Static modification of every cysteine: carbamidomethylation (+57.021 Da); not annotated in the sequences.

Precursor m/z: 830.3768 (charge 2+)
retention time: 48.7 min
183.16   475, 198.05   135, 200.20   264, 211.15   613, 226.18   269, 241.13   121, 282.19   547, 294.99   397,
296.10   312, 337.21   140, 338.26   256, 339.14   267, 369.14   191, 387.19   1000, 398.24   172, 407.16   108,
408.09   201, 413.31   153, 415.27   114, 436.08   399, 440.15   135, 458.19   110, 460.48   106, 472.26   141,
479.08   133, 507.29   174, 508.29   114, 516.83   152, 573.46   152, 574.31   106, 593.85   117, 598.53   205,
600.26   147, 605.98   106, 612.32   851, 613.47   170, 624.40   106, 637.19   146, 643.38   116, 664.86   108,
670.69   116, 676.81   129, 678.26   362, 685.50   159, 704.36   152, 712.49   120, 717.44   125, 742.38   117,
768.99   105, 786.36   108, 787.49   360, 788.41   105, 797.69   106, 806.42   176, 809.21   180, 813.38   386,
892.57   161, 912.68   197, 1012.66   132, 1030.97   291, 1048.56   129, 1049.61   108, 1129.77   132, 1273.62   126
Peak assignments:
387.19 → y4
458.19 → y5
612.32 → y7
408.09 → b3
479.08 → b4
678.26 → b6
806.42 → b7
1273.62 → b13
613.47 → y7 13C
Possible peptides:
  MM[+15.9949]EAQAQGGQPGAPLAS (65%)
  M[+15.9949]MEAQAQGGQPGAPLAS (35%)
The doubt is over which residue is modified.
From protein: Protein-export protein SecB (secB, A0A1S1P824) | Species: Methylorubrum extorquens

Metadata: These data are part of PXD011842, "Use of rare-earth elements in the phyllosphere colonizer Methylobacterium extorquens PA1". Species sampled: Methylorubrum extorquens PA1. Peptides were produced with trypsin as the protease. Fragmentation: HCD; instrument: Orbitrap Fusion. Low-resolution MS/MS; allow 0.5 m/z on fragment masses.